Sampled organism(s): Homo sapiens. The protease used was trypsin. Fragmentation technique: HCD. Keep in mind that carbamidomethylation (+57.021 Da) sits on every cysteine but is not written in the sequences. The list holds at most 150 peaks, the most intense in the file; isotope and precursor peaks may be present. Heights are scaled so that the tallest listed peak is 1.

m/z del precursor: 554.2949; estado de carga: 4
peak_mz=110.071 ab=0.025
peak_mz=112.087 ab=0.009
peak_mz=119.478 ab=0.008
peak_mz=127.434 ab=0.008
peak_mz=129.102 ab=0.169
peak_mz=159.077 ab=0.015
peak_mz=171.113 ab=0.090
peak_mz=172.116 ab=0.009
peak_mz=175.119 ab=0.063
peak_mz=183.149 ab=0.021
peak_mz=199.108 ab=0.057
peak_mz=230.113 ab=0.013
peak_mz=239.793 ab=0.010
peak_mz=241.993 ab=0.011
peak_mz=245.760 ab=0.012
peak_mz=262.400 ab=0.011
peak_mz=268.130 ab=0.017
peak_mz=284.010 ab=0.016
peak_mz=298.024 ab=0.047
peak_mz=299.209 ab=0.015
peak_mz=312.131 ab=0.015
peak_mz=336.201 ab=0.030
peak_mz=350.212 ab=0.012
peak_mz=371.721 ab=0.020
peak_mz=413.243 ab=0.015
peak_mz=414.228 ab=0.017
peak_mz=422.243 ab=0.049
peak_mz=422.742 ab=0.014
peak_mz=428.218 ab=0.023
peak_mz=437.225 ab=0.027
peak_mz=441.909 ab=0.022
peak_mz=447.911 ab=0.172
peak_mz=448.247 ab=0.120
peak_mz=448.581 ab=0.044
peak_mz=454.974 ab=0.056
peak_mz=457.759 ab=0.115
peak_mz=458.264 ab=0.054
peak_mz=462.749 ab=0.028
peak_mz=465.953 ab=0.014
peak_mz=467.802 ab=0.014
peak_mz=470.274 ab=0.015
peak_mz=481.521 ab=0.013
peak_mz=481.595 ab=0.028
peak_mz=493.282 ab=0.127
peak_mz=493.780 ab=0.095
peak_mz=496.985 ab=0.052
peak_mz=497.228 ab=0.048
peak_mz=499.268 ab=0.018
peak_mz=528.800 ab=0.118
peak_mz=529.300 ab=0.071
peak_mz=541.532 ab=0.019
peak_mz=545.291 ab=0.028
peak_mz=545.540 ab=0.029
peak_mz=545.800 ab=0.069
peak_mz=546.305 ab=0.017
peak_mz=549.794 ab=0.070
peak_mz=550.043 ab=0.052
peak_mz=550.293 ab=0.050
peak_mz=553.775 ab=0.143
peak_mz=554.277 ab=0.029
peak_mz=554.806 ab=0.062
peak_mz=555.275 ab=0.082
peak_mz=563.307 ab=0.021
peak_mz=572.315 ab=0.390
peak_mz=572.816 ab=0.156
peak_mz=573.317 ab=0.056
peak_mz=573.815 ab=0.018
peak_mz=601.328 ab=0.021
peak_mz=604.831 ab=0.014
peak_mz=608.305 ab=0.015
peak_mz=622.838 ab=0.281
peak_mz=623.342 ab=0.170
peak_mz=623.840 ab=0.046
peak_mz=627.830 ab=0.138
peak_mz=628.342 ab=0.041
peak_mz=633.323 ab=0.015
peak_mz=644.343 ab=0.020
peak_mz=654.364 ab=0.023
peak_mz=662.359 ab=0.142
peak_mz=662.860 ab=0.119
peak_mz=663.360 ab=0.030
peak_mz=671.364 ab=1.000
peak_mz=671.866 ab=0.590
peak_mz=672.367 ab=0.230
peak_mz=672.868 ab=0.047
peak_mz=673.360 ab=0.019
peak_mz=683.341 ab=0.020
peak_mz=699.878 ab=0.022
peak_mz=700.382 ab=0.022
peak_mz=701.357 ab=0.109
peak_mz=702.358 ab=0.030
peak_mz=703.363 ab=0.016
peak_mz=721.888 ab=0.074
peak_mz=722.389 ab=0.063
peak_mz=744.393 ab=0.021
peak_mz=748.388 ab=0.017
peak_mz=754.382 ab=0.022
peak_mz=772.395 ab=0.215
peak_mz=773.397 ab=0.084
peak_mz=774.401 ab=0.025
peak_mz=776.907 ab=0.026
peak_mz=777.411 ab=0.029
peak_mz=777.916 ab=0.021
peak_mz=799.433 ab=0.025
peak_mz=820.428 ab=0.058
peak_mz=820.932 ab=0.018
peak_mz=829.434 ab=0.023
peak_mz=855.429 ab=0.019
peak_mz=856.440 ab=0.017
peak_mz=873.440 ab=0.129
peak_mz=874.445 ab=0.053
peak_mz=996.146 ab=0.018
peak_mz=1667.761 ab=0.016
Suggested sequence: KVAGGGSSGATPTSAAATAPSGVRR
Certainty: high, 99%
Formula: C90H156N32O33; Calculated monoisotopic mass: 2213.1513 Da; Intensity explained: 79%; Protein match: Tubulinyl-Tyr carboxypeptidase 1 (VASH1, Q7L8A9); Residues: 6-30; Taxon: Homo sapiens; Observed mass: 2213.150 Da
Ions assigned:
175.119  y_1
336.201  y_6++
371.721  y_7++
422.243  y_8++
457.759  y_9++
493.282  y_10++
528.800  y_11++
572.315  y_12++
622.838  y_13++
671.364  y_14++
447.911  y_14+++
721.888  y_15++
481.595  y_15+++
829.434  y_18++
299.209  b_3
470.274  b_6
701.357  b_9
772.395  b_10
873.440  b_11
437.225  b_11++
654.364  y_6-NH3
563.307  y_12-H2O++
662.359  y_14-H2O++
776.907  y_17-H2O++
777.411  y_17-NH3++
820.428  y_18-H2O++
683.341  b_9-H2O
754.382  b_10-H2O
855.429  b_11-H2O
428.218  b_11-H2O++
673.360  a_9
549.794  prec-H2O++++
550.043  prec-NH3++++
159.077  int. SA
171.113  int. VA
199.108  int. TP
230.113  int. GAT
112.087  imm(R-NH3)
172.116  int. VA iso1
422.742  y_8++ iso1
448.247  y_14+++ iso1
448.581  y_14+++ iso2
458.264  y_9++ iso1
493.780  y_10++ iso1
529.300  y_11++ iso1
550.293  prec-NH3++++ iso1
572.816  y_12++ iso1
573.317  y_12++ iso2
573.815  y_12++ iso3
623.342  y_13++ iso1
623.840  y_13++ iso2
662.860  y_14-H2O++ iso1
663.360  y_14-H2O++ iso2
671.866  y_14++ iso1
672.367  y_14++ iso2
672.868  y_14++ iso3
702.358  b_9 iso1
703.363  b_9 iso2
722.389  y_15++ iso1
773.397  b_10 iso1
774.401  b_10 iso2
777.916  y_17-NH3++ iso1
820.932  y_18-H2O++ iso1
856.440  b_11-H2O iso1
874.445  b_11 iso1